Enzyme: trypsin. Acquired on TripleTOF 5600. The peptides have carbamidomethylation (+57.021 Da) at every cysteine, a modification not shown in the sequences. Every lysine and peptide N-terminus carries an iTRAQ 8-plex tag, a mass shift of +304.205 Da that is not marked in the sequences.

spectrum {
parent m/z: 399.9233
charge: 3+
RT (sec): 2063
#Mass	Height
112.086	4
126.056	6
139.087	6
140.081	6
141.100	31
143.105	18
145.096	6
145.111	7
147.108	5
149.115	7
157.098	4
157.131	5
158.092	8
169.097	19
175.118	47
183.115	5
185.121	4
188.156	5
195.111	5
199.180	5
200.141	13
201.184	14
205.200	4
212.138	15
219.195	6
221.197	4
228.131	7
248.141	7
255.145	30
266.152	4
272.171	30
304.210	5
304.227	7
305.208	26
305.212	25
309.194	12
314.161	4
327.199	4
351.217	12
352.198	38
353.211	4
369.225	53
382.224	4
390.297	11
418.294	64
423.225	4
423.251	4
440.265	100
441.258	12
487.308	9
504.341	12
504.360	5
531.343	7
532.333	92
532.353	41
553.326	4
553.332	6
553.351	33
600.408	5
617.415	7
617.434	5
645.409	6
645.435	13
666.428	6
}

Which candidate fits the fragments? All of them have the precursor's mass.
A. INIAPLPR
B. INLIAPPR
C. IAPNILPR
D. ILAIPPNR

Answer: B
How many b and y ions match? 7 for A, 9 for B, 3 for C and 2 for D.

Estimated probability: 0.99
Peak labels: 175.12 -> y1+ | 272.17 -> y2+ | 369.23 -> y3+ | 440.27 -> y4+ | 553.35 -> y5+ | 185.12 -> y5+++ | 666.43 -> y6+ | 418.29 -> b1+ | 532.33 -> b2+ | 645.44 -> b3+ | 158.09 -> y1-NH3+ | 255.15 -> y2-NH3+ | 352.20 -> y3-NH3+ | 382.22 -> y7-NH3++ | 390.30 -> a1+ | 504.34 -> a2+ | 617.43 -> a3+ | 169.10 -> internal-AP | 195.11 -> internal-PP | 266.15 -> internal-APP | 112.09 -> immonium R-NH3 | 305.21 -> intact tag